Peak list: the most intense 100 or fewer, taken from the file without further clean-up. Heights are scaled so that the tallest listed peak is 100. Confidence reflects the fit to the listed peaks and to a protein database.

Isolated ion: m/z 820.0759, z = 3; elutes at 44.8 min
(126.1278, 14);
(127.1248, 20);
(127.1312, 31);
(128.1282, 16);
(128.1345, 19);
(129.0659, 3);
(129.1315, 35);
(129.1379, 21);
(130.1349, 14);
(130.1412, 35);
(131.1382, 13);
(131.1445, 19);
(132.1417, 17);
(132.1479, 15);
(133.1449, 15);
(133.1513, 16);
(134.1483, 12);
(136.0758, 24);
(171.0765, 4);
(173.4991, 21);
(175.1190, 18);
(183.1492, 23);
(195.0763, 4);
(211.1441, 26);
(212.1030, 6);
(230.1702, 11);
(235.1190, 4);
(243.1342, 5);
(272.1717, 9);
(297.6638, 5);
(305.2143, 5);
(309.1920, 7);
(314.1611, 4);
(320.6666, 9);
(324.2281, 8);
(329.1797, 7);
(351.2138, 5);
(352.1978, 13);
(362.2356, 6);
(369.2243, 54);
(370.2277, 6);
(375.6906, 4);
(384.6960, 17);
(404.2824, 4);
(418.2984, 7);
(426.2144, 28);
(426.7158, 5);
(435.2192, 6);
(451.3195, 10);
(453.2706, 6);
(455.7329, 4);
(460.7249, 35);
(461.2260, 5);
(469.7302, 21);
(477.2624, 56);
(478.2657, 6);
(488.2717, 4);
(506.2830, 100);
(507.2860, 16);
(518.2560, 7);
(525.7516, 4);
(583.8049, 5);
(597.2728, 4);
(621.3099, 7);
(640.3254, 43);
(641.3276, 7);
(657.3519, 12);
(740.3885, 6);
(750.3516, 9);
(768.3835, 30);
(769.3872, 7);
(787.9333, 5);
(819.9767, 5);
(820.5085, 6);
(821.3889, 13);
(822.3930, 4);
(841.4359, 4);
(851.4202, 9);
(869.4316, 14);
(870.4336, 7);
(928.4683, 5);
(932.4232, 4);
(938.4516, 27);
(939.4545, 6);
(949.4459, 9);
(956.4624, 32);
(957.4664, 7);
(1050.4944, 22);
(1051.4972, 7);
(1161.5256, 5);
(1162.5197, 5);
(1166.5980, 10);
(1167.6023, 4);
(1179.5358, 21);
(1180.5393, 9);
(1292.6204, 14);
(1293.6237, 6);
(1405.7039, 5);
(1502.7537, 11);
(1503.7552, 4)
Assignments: 175.1190: y1 +R, 272.1717: y2 +P, 369.2243: y3 +P, 506.2830: y4 +H, 621.3099: y5 +D, 750.3516: y6 +E, 949.4459: y8 +QA, 1050.4944: y9 +T, 525.7516: y9++, 1179.5358: y10 +E, 1292.6204: y11 +L, 1405.7039: y12 +L, 1502.7537: y13 +P, 362.2356: b1 +[TMTpro]-G, 477.2624: b2 +D, 640.3254: b3 +Y, 768.3835: b4 +Q, 869.4316: b5 +T, 956.4624: b6 +S, 1166.5980: b8 +PL, 351.2138: y3-H2O, 352.1978: y3-NH3, 488.2717: y4-H2O, 932.4232: y8-NH3, 1161.5256: y10-H2O, 851.4202: b5-H2O, 938.4516: b6-H2O, 740.3885: a4, 841.4359: a5, 928.4683: a6, 183.1492: int PL-CO, 211.1441: int PL, 235.1190: int HP, 243.1342: int LE, 324.2281: int PLL, 453.2706: int PLLE, 136.0758: imm Y, 305.2143: cleaved tag, 126.1278: reporter, 127.1248: reporter, 127.1312: reporter, 128.1282: reporter, 128.1345: reporter, 129.1315: reporter, 129.1379: reporter, 130.1349: reporter, 130.1412: reporter, 131.1382: reporter, 131.1445: reporter, 132.1417: reporter, 132.1479: reporter, 133.1449: reporter, 133.1513: reporter, 134.1483: reporter, 370.2277: y3 isotope, 478.2657: b2 isotope, 507.2860: y4 isotope, 641.3276: b3 isotope, 769.3872: b4 isotope, 870.4336: b5 isotope, 939.4545: b6-H2O isotope, 957.4664: b6 isotope, 1051.4972: y9 isotope, 1162.5197: y10-H2O isotope, 1167.6023: b8 isotope, 1180.5393: y10 isotope, 1293.6237: y11 isotope, 1503.7552: y13 isotope
Shortlist:
#1 [TMTpro]-GDYQTSPLLETQAEDHPPR, 0.99
Molecular formula: C100[13C]7H165N27[15N]2O37 | Theoretical neutral mass: 2457.2097 Da | Error: -1.5 ppm | Intensity explained: 79% | Bond coverage: 17 of 18 | Neutral mass: 2457.206 Da | Stretches of unproven order: Q12-A13

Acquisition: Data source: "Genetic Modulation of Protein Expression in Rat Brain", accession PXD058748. Organism of origin: Rattus norvegicus. Protease: trypsin. Measured on Orbitrap Fusion (HCD).